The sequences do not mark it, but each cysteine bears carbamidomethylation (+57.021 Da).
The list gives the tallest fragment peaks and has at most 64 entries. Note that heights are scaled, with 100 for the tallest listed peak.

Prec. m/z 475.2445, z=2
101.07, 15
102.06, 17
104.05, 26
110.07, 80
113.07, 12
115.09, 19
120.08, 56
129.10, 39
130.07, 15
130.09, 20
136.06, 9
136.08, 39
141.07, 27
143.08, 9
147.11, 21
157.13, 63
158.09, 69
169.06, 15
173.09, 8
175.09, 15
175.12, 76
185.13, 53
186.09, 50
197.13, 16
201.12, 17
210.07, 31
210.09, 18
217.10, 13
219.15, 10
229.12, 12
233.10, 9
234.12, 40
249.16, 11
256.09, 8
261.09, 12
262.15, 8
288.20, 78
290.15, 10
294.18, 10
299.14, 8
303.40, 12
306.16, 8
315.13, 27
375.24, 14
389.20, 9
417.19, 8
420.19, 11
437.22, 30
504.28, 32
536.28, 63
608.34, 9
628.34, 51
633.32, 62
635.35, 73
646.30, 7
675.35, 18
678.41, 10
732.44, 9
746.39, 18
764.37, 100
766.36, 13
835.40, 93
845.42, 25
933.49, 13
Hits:
1) NAEVVFDR (near certain, 99%)
Theoretical neutral mass: 948.4665 Da
Precursor mass error: +8.4 ppm
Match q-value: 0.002
Peptide ends: one end was not made by the enzyme
Fragment annotation:
  102.06 Imm-E
  120.08 Imm-F
  158.09 a2
  169.06 b2-NH3
  175.12 y1
  186.09 b2
  290.15 y2
  315.13 b3
  420.19 y3-NH3
  437.22 y3
  536.28 y4
  635.35 y5
  746.39 y6-H2O

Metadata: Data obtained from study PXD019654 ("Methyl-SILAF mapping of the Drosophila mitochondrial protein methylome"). Sample species: Drosophila melanogaster. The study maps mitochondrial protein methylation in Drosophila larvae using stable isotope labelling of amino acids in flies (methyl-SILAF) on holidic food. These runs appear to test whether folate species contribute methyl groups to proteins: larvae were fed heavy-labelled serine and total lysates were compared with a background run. The protease used was trypsin. Fragmented using HCD.